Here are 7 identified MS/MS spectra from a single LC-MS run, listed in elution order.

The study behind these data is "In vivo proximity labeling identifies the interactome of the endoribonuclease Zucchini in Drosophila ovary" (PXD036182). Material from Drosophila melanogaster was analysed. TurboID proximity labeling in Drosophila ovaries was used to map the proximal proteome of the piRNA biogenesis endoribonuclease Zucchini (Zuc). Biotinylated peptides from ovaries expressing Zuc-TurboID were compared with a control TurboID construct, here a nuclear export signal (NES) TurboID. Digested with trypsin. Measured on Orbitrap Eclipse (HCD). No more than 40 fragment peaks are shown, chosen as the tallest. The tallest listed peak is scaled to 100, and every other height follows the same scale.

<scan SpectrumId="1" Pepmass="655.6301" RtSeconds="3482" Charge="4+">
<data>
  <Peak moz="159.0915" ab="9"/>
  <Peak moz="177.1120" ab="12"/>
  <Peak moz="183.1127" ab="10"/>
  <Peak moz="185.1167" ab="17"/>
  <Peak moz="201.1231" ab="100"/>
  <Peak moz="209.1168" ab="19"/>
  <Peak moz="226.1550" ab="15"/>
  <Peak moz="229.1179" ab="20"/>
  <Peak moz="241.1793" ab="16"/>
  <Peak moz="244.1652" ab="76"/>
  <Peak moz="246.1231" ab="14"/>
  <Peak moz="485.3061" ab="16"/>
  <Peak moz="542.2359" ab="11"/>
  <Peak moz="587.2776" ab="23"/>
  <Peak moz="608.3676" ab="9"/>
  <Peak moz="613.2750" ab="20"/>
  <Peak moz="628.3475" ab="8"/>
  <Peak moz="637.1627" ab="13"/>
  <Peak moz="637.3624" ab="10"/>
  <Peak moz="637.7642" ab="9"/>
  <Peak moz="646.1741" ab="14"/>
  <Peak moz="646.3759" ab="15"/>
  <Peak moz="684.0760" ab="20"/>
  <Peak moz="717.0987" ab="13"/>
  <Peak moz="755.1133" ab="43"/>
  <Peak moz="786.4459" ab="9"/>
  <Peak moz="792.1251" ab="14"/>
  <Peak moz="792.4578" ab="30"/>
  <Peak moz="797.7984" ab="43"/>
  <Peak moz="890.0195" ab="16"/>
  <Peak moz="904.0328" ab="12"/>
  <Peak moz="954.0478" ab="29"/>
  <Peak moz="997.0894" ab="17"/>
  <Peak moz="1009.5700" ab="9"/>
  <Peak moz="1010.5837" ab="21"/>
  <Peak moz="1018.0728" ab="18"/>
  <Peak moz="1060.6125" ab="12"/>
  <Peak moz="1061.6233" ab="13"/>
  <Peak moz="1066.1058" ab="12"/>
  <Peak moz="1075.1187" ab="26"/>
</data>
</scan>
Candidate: DLQNVNITLRILYRPIPDQLPK, 90%
Formula: C119H199N33O33; Precursor mass error: +0.2 ppm; Explained intensity: 50%; Protein match: Prohibitin 1 (Phb1, P24156); Protein positions: 84-105
Fragment assignments: 201.12 a2; 226.16 y2-H2O; 229.12 b2; 244.17 y2; 485.31 y4; 608.37 y15+++; 684.08 y17+++; 717.10 y18+++; 755.11 y19+++; 792.46 y7-H2O; 797.80 y20+++; 1010.58 b17++

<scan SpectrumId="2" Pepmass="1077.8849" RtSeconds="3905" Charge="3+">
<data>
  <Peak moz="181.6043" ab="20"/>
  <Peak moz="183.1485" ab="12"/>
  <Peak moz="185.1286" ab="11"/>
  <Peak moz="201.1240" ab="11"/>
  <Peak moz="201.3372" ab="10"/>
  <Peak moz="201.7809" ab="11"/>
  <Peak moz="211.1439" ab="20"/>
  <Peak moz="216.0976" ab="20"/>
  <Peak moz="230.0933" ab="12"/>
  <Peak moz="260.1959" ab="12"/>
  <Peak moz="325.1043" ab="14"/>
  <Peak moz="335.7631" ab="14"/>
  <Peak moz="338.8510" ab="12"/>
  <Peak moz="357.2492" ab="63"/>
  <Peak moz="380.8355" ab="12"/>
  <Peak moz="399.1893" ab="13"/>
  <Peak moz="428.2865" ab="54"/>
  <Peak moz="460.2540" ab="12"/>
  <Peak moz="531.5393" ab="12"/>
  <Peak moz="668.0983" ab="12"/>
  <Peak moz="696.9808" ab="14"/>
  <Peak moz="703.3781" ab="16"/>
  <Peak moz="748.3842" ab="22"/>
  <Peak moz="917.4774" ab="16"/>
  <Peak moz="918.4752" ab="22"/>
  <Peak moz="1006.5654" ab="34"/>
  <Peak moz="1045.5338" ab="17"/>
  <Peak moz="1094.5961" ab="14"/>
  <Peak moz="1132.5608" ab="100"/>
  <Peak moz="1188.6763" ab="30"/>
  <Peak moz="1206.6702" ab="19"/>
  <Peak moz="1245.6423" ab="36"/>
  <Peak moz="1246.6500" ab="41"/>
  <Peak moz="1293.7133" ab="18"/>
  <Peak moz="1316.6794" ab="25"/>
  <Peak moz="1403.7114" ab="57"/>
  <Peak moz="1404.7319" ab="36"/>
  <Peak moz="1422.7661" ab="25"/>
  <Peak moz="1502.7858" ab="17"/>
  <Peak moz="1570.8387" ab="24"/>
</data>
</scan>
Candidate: NTLSVLHQLSLSEFC[+57.0215]VSAISQTEC[+57.0215]VAPLK, 99%
Formula: C140H231N37O46S2; Precursor mass error: +0.4 ppm; Explained intensity: 73%
Fragment assignments: 183.15 int PL-CO; 185.13 int AI; 201.12 int LS; 211.14 int PL; 216.10 b2; 260.20 y2; 357.25 y3; 399.19 b4-NH3; 428.29 y4; 917.48 y8; 1006.57 b9; 1045.53 y9; 1132.56 y10; 1188.68 b11-H2O; 1206.67 b11; 1245.64 y11; 1246.65 y11 iso1; 1293.71 b12; 1316.68 y12; 1403.71 y13; 1404.73 b13-H2O; 1422.77 b13; 1502.79 y14

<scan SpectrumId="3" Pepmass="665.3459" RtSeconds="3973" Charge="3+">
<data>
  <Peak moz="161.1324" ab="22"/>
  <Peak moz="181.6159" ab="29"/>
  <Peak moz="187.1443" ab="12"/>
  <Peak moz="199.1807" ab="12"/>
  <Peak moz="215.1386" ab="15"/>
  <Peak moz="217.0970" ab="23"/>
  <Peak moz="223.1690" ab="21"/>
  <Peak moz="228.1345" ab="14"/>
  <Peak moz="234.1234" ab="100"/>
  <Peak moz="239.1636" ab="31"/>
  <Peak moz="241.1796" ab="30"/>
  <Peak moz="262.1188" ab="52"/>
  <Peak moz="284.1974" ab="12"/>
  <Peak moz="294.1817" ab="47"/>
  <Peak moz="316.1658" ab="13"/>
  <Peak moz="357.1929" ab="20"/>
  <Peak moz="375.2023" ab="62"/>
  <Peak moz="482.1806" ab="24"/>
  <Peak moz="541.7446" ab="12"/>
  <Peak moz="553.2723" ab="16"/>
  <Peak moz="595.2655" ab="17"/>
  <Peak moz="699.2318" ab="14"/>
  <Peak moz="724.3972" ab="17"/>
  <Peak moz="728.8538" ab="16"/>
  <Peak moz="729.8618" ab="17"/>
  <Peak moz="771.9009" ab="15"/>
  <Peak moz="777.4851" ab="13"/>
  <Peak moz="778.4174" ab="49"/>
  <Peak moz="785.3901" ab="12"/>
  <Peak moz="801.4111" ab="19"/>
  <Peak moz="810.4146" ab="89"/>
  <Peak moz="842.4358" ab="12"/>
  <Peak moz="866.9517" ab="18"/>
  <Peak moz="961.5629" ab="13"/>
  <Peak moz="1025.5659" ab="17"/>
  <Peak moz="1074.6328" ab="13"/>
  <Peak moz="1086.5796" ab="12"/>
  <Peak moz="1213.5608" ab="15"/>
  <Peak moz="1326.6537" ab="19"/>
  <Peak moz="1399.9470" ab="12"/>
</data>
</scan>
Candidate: NFLPSC[+57.0215]HLTM[+15.9949]GLSLLFK, 90%
Formula: C91H144N22O24S2; Precursor mass error: -0.3 ppm; Explained intensity: 58%
Fragment assignments: 187.14 int LT-CO; 215.14 int LT; 234.12 a2; 262.12 b2; 294.18 y2; 357.19 b3-H2O; 375.20 b3; 482.18 int PSC[+57.0215]H; 595.27 int PSC[+57.0215]HL; 777.49 y7; 778.42 y14-CH4SO++; 801.41 y14-H2O++; 810.41 y14++; 866.95 y15++; 961.56 y9-CH4SO; 1025.57 y9

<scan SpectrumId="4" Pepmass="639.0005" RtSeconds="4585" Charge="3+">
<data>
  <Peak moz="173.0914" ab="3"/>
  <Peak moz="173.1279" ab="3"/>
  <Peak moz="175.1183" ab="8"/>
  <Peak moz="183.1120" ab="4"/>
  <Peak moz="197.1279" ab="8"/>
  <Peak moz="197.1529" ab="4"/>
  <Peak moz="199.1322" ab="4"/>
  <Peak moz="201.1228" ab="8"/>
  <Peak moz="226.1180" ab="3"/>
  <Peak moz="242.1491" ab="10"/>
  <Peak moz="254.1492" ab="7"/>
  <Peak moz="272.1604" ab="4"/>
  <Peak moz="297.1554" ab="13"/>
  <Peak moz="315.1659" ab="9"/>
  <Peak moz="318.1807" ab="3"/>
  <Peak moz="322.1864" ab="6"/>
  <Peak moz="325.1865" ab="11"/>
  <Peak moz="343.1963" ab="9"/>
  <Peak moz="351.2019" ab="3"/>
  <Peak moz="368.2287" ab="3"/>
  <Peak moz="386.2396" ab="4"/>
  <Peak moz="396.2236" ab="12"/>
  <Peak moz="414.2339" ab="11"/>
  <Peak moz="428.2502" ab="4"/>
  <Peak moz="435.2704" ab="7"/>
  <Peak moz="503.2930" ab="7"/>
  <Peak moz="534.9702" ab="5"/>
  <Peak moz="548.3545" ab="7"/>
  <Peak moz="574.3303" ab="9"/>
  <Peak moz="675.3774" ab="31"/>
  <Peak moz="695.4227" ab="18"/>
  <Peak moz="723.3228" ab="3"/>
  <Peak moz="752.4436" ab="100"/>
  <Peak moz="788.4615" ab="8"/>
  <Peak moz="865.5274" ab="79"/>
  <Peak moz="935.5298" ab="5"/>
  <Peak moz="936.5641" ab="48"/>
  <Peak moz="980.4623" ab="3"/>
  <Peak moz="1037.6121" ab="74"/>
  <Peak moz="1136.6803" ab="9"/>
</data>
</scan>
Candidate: FNQWFVSAFITASQIR, 90%
Formula: C91H131N23O23; Precursor mass error: +0.4 ppm; Explained intensity: 13%; Protein match: Probable trafficking protein particle complex subunit 2 (Trs20, Q9VUZ1); Protein positions: 66-81
Fragment assignments: 175.12 y1; 503.29 y4; 574.33 y5; 675.38 y6; 723.32 b5; 788.46 y7; 935.53 y8; 980.46 b8
Likely also present: AAVTAIGFILFR, charge 2, m/z 639.88; its peaks: 242.15 b3; 322.19 y2; 343.20 b4; 414.23 b5; 435.27 y3; 548.35 y4; 695.42 y5; 752.44 y6; 865.53 y7; 936.56 y8; 1037.61 y9; 1136.68 y10

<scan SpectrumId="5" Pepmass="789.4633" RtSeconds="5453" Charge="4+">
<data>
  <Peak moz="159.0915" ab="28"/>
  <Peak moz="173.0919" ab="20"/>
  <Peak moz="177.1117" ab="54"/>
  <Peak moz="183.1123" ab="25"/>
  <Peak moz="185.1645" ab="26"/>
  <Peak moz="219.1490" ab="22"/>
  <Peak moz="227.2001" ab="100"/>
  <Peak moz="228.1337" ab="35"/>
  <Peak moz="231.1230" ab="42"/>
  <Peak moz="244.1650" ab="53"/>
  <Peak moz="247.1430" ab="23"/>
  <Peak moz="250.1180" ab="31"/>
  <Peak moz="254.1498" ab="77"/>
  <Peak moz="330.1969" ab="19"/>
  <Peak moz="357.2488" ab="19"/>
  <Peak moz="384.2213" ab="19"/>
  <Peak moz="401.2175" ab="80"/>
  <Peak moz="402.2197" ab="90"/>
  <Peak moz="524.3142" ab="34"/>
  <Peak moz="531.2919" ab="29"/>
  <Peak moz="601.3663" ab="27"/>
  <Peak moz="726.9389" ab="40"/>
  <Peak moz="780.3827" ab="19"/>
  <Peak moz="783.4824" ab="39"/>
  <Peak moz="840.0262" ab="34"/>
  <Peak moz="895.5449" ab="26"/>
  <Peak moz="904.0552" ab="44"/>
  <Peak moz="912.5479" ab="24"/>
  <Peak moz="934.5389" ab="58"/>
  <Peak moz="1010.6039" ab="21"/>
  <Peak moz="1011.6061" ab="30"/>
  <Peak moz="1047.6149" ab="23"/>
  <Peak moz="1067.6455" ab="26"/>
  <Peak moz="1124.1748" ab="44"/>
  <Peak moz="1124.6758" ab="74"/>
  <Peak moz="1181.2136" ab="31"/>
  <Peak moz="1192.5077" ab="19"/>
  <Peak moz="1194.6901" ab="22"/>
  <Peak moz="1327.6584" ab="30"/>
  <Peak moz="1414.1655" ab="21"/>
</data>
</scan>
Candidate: ATVFVNYINLNVQLLALDLKKQALDLPK, 90%
Formula: C147H244N36O40; Precursor mass error: +2.4 ppm; Explained intensity: 42%; Protein match: Nucleolar pre-ribosomal-associated protein 1 (Dmel\CG12499, Q9VD07); Protein positions: 1339-1366
Fragment assignments: 173.09 b2; 244.17 y2; 254.15 b3-H2O; 357.25 y3; 384.22 y7-NH3++; 401.22 b4-H2O; 726.94 y13++; 783.48 y14++; 840.03 y15++; 895.54 y16-NH3++; 904.06 y16++; 912.55 y8; 1010.60 y18++; 1124.17 y20++; 1124.68 y20++ iso1

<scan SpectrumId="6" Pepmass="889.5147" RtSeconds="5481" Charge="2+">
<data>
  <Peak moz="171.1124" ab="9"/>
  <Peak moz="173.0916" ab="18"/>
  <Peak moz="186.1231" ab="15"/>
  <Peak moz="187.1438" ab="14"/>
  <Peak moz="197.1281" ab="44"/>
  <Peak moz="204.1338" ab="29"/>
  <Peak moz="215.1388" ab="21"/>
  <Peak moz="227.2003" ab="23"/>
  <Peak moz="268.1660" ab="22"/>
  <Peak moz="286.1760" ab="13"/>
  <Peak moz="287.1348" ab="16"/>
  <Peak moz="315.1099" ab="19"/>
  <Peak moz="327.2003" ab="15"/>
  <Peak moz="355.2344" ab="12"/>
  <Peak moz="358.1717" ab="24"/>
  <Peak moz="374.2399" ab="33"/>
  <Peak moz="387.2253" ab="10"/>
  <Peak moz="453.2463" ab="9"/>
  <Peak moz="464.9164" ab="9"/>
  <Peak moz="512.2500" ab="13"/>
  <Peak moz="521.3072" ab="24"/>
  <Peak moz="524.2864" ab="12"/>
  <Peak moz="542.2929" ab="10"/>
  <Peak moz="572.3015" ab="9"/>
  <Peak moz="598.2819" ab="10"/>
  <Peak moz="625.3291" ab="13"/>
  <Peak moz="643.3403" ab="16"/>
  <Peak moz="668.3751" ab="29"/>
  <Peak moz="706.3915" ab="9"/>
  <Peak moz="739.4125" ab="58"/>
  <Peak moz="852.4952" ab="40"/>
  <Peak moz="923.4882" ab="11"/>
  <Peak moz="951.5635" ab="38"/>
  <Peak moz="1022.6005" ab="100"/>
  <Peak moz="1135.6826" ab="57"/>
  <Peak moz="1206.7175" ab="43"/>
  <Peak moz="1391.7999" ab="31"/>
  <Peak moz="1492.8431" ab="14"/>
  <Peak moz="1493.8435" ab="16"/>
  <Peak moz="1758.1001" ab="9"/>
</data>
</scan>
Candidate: LTATGQAIAVLAFFGLGK, 99%
Formula: C84H136N20O22; Precursor mass error: +0.6 ppm; Explained intensity: 84%; Protein match: SP1173 (SP1173, Q9NGV3); Protein positions: 606-623
Fragment assignments: 171.11 int AV; 173.09 int TA; 186.12 y2-H2O; 187.14 a2; 197.13 b2-H2O; 204.13 y2; 215.14 b2; 268.17 b3-H2O; 286.18 b3; 287.13 int TGQ; 355.23 int AIAV; 358.17 int ATGQ; 374.24 y4; 387.23 b4; 521.31 y5; 572.30 b6; 625.33 b7-H2O; 643.34 b7; 668.38 y6; 739.41 y7; 852.50 y8; 951.56 y9; 1022.60 y10; 1135.68 y11; 1206.72 y12; 1391.80 y14; 1492.84 y15; 1493.84 y15 iso1

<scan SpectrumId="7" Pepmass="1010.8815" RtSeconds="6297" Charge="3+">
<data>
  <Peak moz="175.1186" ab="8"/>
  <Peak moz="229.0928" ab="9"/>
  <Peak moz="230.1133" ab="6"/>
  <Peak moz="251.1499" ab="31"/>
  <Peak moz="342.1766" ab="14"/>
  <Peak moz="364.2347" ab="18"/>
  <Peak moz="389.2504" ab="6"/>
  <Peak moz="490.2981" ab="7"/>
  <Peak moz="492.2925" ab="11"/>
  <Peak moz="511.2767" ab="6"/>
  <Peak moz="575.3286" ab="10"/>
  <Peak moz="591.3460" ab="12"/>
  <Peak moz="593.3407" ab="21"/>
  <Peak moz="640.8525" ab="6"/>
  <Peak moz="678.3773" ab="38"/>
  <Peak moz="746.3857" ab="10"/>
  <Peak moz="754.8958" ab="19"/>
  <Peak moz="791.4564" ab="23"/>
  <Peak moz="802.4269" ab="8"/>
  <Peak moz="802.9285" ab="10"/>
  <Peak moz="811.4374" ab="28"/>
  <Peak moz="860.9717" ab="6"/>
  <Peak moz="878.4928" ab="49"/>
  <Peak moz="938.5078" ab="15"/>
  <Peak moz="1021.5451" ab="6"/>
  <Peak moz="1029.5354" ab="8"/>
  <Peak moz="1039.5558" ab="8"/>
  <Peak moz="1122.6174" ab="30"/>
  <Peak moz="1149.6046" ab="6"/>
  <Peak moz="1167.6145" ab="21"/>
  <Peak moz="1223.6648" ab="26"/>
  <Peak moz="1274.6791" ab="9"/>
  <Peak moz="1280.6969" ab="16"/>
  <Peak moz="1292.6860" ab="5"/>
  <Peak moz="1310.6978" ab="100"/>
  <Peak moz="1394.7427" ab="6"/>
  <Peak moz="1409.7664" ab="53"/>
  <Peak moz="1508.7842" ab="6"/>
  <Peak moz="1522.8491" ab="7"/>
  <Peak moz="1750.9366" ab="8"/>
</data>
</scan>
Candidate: LHIQTPTFTQINNLVSTIMSLSTTTLR, 99%
Formula: C133H224N36O42S; Precursor mass error: +0.2 ppm; Explained intensity: 94%; Protein match: Tubulin gamma-2 chain (gammaTub37C, P42271); Protein positions: 218-244
Fragment assignments: 175.12 y1; 229.09 int NN; 230.11 int QT; 251.15 b2; 342.18 int INN; 364.23 b3; 389.25 y3; 490.30 y4; 492.29 b4; 511.28 b9-H2O++; 575.33 b5-H2O; 591.35 y5; 593.34 b5; 640.85 b11++; 678.38 y6; 746.39 b13-NH3++; 754.90 b13++; 802.43 b14-H2O++; 802.93 b14-NH3++; 811.44 b14++; 860.97 b15++; 878.49 y8; 938.51 b8; 1021.55 b9-H2O; 1039.56 b9; 1122.62 y10; 1149.60 b10-H2O; 1167.61 b10; 1223.66 y11; 1280.70 b11; 1292.69 y12-H2O; 1310.70 y12; 1394.74 b12; 1409.77 y13; 1508.78 b13; 1522.85 y14; 1750.94 y16